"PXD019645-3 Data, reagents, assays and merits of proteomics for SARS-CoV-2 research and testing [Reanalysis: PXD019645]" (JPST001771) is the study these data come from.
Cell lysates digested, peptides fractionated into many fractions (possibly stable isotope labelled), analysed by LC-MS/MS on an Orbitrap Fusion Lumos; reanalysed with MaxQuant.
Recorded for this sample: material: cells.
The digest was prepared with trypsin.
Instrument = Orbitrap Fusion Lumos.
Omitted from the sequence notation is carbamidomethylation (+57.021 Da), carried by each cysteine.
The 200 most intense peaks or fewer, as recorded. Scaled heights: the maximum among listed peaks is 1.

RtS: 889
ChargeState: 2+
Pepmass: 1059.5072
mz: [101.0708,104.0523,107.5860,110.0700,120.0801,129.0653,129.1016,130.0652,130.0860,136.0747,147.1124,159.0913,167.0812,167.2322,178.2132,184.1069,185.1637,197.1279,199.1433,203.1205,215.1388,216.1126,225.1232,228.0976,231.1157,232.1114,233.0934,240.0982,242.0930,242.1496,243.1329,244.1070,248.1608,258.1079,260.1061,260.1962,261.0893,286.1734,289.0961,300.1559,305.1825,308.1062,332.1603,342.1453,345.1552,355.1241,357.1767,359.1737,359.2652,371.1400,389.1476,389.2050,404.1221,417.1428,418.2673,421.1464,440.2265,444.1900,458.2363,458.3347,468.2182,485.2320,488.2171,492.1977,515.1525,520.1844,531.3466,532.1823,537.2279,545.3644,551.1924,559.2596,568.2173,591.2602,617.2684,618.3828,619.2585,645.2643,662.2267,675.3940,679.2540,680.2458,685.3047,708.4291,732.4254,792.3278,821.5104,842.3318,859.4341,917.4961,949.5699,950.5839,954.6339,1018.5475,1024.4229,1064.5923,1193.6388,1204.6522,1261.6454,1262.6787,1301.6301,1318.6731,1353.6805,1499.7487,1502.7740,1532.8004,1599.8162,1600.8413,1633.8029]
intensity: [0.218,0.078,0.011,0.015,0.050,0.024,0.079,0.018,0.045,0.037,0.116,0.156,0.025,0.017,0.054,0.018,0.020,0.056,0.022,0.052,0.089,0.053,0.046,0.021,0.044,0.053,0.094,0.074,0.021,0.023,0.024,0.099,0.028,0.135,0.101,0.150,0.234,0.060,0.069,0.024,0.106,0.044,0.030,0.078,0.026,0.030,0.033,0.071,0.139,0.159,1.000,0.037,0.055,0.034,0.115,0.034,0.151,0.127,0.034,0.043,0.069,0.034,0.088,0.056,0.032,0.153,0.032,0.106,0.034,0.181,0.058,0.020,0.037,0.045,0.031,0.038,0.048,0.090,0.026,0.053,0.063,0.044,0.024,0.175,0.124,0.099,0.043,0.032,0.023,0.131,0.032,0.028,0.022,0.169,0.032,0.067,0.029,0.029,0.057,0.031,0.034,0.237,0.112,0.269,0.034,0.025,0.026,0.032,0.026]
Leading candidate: MEQMVFCQDQIYSVVLK
Est. probability: 99%
Elemental formula: C93H148N22O28S3 | Precursor mass error: +0.1 ppm | Matched intensity: 48% | Bonds covered: 13 of 16 | Stretches of unproven order: M1-E2, F6-Q8
Fragment matches:
- imm(Q), 101.0708
- imm(M), 104.0523
- imm(F), 120.0801
- y1-H2O+, 129.1016
- y1-NH3+, 130.0860
- imm(Y), 136.0747
- y1+, 147.1124
- a2+, 233.0934
- y2+, 260.1962
- b2+, 261.0893
- internal SVV, 286.1734
- internal DQI, 357.1767
- internal QMV, 359.1737
- y3+, 359.2652
- b3-H2O+, 371.1400
- b3+, 389.1476
- internal CQD, 404.1221
- y4+, 458.3347
- internal QDQI, 485.2320
- internal EQMV, 488.2171
- b4+, 520.1844
- internal CQDQ, 532.1823
- y5+, 545.3644
- internal FCQD, 551.1924
- a5+, 591.2602
- b5+, 619.2585
- y6+, 708.4291
- y7+, 821.5104
- y8+, 949.5699
- y9+, 1064.5923
- y12+, 1499.7487